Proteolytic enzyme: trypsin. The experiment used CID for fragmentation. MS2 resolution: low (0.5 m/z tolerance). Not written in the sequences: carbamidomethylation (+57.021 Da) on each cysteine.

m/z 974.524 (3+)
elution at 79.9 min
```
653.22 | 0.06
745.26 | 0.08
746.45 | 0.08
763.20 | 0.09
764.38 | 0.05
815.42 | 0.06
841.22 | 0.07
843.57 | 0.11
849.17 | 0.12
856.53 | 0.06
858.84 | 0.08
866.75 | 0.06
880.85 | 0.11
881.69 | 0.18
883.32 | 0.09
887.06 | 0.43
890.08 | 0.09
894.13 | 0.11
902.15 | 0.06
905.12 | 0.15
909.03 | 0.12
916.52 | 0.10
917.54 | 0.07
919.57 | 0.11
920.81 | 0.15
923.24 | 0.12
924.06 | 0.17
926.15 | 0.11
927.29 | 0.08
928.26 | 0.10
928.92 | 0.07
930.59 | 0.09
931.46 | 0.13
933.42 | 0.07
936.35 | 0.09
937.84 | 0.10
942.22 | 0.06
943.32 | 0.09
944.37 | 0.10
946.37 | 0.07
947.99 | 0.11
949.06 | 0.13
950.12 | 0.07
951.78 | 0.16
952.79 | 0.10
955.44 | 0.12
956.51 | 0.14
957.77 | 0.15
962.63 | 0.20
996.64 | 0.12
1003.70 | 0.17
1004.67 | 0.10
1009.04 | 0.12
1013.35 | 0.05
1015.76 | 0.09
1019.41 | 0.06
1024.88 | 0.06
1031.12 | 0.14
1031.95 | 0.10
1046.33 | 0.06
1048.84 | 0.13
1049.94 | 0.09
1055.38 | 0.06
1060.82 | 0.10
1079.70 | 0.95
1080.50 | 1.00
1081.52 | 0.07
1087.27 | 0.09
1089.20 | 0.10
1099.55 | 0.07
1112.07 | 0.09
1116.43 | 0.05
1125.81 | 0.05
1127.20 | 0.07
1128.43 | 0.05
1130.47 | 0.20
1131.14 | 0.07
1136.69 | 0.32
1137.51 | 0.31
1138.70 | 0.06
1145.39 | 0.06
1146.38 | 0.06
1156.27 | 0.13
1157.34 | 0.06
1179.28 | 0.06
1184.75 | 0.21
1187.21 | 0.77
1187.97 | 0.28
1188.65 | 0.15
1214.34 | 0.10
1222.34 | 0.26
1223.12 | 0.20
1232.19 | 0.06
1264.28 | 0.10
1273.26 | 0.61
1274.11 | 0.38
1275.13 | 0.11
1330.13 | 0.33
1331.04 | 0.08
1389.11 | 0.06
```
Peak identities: 881.69 = y8 | 1031.12 = y20²⁺ | 1079.70 = y21²⁺ +P | 1136.69 = y22²⁺ +N | 1187.21 = y23²⁺ +T | 1273.26 = y25²⁺ +TA | 1330.13 = y26²⁺ +I | 887.06 = y26³⁺ | 931.46 = b9
Proposed sequence: YVITATNPAGSFVAYATVNVLDKPGPVR with an M+1 precursor
Reliability: 75%
Next best: n/a
Measured neutral mass: 2920.550 Da (M+1 peak)